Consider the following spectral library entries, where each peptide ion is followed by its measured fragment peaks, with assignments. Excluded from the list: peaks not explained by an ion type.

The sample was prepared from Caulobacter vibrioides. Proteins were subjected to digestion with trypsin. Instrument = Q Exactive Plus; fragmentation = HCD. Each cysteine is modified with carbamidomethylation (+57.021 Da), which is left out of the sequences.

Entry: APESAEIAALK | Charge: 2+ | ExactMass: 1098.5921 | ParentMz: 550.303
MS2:
84.05 [10] Imm-E-H2O,
84.08 [45] Imm-K-NH3,
86.10 [81] Imm-L/I,
102.06 [24] Imm-E,
129.10 [71] y1-H2O,
130.09 [25] y1-NH3,
141.10 [100] a2,
147.11 [65] y1,
169.10 [77] b2,
199.11 [65] int(PE-CO),
201.09 [11] int(AE),
227.10 [67] int(PE),
260.20 [13] y2,
298.14 [15] b3,
331.23 [12] y3,
402.27 [27] y4,
514.79 [64] y10(2+),
515.35 [11] y5,
627.29 [11] int(PESAEI),
644.40 [12] y6,
715.43 [22] y7,
802.47 [91] y8,
931.51 [60] y9
END
Estimated confidence: 99%